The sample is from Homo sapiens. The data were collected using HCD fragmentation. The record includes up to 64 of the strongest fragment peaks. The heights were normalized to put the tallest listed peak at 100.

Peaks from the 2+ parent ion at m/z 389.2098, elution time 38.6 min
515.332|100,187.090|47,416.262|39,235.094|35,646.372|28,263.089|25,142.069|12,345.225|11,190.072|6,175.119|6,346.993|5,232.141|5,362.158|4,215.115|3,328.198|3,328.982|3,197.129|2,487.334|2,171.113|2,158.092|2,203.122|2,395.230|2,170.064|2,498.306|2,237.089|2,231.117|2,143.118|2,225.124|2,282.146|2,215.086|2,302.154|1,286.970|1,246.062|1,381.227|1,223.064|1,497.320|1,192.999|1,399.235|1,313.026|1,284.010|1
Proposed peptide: MMVALGR [secure]
Elemental formula: C32H60N10O8S2; Theoretical neutral mass: 776.4037 Da; Protein: mRNA turnover protein 4 homolog (MRTO4, Q9UKD2); Protein's organism: Homo sapiens; Observed mass: 776.405 Da
Peak annotations: 515.332 -> y5 | 416.262 -> y4 | 235.094 -> a2 | 646.372 -> y6 | 263.089 -> b2 | 345.225 -> y3 | 175.119 -> y1 | 232.141 -> y2 | 362.158 -> b3 | 215.115 -> y2-17 | 328.198 -> y3-17 | 171.113 -> int(VA) | 158.092 -> y1-17 | 203.122 -> int(MV-28) | 498.306 -> y5-17 | 231.117 -> int(MV) | 143.118 -> int(VA-28) | 302.154 -> int(MVA) | 399.235 -> y4-17